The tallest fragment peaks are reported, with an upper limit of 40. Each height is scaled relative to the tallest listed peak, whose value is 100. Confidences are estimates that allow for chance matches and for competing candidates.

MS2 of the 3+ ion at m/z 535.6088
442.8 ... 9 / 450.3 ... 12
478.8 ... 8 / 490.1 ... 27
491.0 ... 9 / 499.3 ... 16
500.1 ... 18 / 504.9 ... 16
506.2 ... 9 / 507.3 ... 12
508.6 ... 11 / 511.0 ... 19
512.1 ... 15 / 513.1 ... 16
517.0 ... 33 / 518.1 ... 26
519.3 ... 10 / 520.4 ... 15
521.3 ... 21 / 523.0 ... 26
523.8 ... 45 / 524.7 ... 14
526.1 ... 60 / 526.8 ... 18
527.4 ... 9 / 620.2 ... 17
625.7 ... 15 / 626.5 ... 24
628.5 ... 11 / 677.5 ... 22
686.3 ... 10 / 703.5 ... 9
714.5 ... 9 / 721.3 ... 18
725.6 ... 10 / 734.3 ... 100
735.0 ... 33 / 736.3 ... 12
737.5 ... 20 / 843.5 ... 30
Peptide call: HPDASVNFSEFSK[Label:13C(6)]K[Label:13C(6)] [very strong, 99%]
PTMs: a heavy SILAC label on K13 and a heavy SILAC label on K14; Theoretical neutral mass: 1603.8033 Da; Precursor mass error: +0.8 ppm; Matched intensity: 22%; Bond coverage: 5 of 13; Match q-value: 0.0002; Observed mass: 1603.805 Da; Residues whose order the peaks leave open: P2-D3, A4-N7, S9-E10, F11-K14
Annotated peaks: {"y7(2+)": 442.8, "y4": 521.3, "y11(2+)": 628.5, "b7": 721.3, "y13(2+)": 734.3, "y6": 737.5}

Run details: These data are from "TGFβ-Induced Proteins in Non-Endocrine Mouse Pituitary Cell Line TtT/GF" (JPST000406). Taxonomy: Mus musculus. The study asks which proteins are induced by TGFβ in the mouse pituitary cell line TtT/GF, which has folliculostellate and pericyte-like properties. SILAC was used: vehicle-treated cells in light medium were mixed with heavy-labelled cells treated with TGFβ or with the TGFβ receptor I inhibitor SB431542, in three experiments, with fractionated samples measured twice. Recorded for this sample: strain: TtT/GF; material: cultured cells; silac mix: vehicle (light) and TGFβ (heavy); fraction: fraction 13. The digestion used trypsin. What were the spectra measured on? LTQ Orbitrap. Fragments were measured at unit resolution, so match them within 0.5 m/z.